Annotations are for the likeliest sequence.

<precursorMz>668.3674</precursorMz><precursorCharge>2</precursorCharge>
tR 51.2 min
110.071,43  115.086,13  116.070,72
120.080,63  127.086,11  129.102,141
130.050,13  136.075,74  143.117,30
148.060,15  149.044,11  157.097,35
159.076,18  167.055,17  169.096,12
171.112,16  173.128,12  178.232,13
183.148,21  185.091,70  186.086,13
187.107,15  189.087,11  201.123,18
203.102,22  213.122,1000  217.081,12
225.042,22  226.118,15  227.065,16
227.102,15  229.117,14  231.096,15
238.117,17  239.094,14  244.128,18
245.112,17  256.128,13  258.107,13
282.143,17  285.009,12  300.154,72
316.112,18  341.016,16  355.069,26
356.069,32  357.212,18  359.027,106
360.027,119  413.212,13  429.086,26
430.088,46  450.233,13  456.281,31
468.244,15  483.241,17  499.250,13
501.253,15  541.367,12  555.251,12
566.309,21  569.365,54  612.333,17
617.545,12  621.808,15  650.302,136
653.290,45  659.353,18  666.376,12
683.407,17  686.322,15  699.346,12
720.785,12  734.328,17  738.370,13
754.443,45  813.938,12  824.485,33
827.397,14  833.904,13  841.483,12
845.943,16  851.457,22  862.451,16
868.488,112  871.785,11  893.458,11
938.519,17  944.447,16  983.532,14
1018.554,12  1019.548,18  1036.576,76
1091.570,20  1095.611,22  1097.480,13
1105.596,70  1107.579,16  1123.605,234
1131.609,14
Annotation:
m/z 116.070: y1
m/z 213.122: y2
m/z 300.154: y3
m/z 468.244: y5
m/z 244.128: b2
m/z 357.212: b3
m/z 456.281: b4
m/z 569.365: b5
m/z 683.407: b6
m/z 754.443: b7
m/z 868.488: b8
m/z 1036.576: b10
m/z 1123.605: b11
m/z 282.143: y3-H2O
m/z 450.233: y5-H2O
m/z 226.118: b2-H2O
m/z 227.102: b2-NH3
m/z 666.376: b6-NH3
m/z 851.457: b8-NH3
m/z 1019.548: b10-NH3
m/z 1105.596: b11-H2O
m/z 541.367: a5
m/z 1095.611: a11
m/z 659.353: p-H2O²⁺
m/z 157.097: int SP-CO
m/z 159.076: int AS
m/z 169.096: int PA
m/z 185.091: int SP
m/z 186.086: int NA
m/z 201.123: int DI-CO
m/z 229.117: int DI
m/z 238.117: int PAS-H2O
m/z 256.128: int PAS
m/z 413.212: int INAN
Leading candidate: KDIVINANPASPP
Conf.: high
Modifications: none
Chemical formula: C59H98N16O19
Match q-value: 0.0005
Taxon: Homo sapiens
Order not shown by the fragments: K1-D2, P9-A10

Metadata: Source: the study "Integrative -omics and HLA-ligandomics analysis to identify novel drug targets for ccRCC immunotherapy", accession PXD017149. Sample organism: Homo sapiens. Sample conditions: material: tumor tissue; clinical group: clear cell renal cell carcinoma; extract: HLA class II peptides (Tü39 and L243 immunoprecipitation). No enzymatic digestion preceded the measurement of these peptides. The measurements used LTQ Orbitrap as the mass spectrometer and HCD for fragmentation.